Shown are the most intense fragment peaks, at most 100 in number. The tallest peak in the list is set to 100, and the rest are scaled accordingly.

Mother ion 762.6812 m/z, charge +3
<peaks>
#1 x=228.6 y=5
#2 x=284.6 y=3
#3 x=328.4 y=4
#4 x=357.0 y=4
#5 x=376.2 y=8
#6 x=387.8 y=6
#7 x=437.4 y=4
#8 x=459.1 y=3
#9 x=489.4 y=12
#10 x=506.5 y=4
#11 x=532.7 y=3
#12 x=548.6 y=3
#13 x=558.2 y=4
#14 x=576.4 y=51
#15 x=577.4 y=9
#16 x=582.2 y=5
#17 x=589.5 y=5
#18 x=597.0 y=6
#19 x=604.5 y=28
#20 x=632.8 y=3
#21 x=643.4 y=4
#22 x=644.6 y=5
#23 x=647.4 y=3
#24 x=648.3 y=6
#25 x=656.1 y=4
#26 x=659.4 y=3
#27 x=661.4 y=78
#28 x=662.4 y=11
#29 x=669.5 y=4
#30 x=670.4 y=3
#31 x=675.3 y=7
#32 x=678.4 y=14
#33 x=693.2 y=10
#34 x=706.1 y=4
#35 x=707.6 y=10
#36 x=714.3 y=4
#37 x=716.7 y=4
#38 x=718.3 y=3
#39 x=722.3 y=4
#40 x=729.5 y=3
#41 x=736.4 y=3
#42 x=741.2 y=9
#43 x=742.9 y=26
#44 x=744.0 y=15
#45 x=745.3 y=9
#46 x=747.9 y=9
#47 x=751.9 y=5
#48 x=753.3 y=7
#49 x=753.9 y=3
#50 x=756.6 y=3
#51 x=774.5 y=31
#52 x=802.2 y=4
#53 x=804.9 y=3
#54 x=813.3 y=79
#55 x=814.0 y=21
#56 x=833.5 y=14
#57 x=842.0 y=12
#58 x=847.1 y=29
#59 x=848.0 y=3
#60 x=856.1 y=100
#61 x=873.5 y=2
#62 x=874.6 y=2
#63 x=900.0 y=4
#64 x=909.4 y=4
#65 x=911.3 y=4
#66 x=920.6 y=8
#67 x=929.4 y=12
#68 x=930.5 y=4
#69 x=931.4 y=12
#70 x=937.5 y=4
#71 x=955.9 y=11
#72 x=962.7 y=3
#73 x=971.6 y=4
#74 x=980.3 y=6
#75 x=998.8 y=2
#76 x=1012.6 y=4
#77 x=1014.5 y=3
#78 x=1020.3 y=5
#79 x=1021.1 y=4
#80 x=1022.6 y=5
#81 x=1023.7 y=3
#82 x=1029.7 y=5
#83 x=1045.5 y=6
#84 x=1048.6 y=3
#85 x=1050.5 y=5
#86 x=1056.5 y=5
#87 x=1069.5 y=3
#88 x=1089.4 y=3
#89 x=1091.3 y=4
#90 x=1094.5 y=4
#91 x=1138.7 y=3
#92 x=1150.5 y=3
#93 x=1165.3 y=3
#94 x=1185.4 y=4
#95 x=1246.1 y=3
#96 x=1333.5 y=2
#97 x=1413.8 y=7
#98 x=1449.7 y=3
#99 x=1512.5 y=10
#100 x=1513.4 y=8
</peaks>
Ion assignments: 376.2 -> y3 +NSR, 489.4 -> y4 +I, 604.5 -> y5 +D, 661.4 -> y6 +G, 774.5 -> y7 +I, 873.5 -> y8 +V, 597.0 -> y11²⁺ +M[Oxidation]GD, 678.4 -> y12²⁺ +Y, 742.9 -> y13²⁺ +E, 856.1 -> y15²⁺ +PE, 929.4 -> y16²⁺ +M[Oxidation], 1029.7 -> y18²⁺ +VT, 328.4 -> b3 +VEV, 576.4 -> b5 +TM[Oxidation], 931.4 -> b8 +PEE, 1094.5 -> b9 +Y, 1413.8 -> b12 +M[Oxidation]GD, 707.6 -> b12²⁺, 813.3 -> b14²⁺ +VI, 842.0 -> b15²⁺ +G, 955.9 -> b17²⁺ +DI, 643.4 -> y6-H2O, 847.1 -> y15-H2O²⁺, 747.9 -> b13-H2O²⁺, 577.4 -> b5 M+1, 662.4 -> y6 M+1
Candidate: VEVTM[Oxidation]PEEYM[Oxidation]GDVIGDINSR - 99%
Modified residues: oxidation on M5 and oxidation on M10
Cleavages seen: 13 of 19
Measured neutral mass: 2285.022 Da

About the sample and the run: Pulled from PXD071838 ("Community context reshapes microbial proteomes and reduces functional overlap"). The proteins had been digested by trypsin. Ion dissociation was performed by CID. MS2 resolution: low (0.5 m/z tolerance).